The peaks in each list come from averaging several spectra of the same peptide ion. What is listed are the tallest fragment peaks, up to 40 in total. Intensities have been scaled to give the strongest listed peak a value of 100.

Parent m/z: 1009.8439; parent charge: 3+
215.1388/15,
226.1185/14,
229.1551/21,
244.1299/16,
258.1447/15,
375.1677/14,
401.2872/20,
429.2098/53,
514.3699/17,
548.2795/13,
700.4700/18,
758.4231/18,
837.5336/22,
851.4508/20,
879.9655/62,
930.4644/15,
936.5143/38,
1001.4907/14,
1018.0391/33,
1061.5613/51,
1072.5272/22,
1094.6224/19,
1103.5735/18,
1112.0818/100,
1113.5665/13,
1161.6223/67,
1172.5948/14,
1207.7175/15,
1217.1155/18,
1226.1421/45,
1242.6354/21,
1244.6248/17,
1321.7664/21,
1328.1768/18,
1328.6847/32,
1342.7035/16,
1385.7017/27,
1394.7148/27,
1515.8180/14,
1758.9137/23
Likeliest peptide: LTNGFE(+43.99)VTSYIGGEGHNLQEHSVILIR [99%]
PTMs: carboxylation on E6; Cleavages seen: 16 of 26; Protein: Small ribosomal subunit protein uS12 (rpsL, P0A7S3); Protein positions: 57-83
Peak labels: 215.1388 b2+; 401.2872 y3+; 514.3699 y4+; 700.4700 y6+; 758.4231 y13++; 837.5336 y7+; 851.4508 y15++; 879.9655 y16++; 936.5143 y17++; 1018.0391 y18++; 1061.5613 y19++; 1094.6224 y9+; 1103.5735 y20-NH3++; 1112.0818 y20++; 1161.6223 y21++; 1207.7175 y10+; 1321.7664 y11+; 1515.8180 y13+; 1758.9137 y16+

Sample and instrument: The specimen is from Escherichia coli. Fragmented by HCD.